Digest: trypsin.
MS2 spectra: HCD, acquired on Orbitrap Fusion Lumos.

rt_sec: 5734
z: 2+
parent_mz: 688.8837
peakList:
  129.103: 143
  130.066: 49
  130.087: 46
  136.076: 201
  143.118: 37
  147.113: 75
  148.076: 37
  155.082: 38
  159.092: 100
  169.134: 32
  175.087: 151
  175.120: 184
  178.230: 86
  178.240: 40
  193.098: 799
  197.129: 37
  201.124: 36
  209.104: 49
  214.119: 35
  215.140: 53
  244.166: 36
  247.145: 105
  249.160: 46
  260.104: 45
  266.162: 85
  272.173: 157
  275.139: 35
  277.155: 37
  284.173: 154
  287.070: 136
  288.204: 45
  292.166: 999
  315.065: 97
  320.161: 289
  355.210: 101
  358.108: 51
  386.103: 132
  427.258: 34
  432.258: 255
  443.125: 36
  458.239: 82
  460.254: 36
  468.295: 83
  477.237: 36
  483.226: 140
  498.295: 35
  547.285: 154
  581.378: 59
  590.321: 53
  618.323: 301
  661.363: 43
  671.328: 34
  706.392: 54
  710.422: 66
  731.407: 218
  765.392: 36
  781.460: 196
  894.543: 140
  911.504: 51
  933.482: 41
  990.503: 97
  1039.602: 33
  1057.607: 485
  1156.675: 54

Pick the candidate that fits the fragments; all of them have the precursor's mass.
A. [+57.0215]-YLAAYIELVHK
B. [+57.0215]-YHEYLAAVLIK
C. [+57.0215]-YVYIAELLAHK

C.

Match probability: 85%
Ions assigned: 147.11: y1, 284.17: y2, 355.21: y3, 468.30: y4, 581.38: y5, 710.42: y6, 781.46: y7, 894.54: y8, 1057.61: y9, 1156.68: y10, 320.16: b2, 483.23: b3, 129.10: y1-H2O, 130.09: y1-NH3, 266.16: y2-H2O, 1039.60: y9-H2O, 193.10: a1, 292.17: a2, 209.10: internal AH, 249.16: internal YI-CO, 277.16: internal YI, 427.26: internal IAEL, 477.24: internal YIAE, 136.08: Imm-Y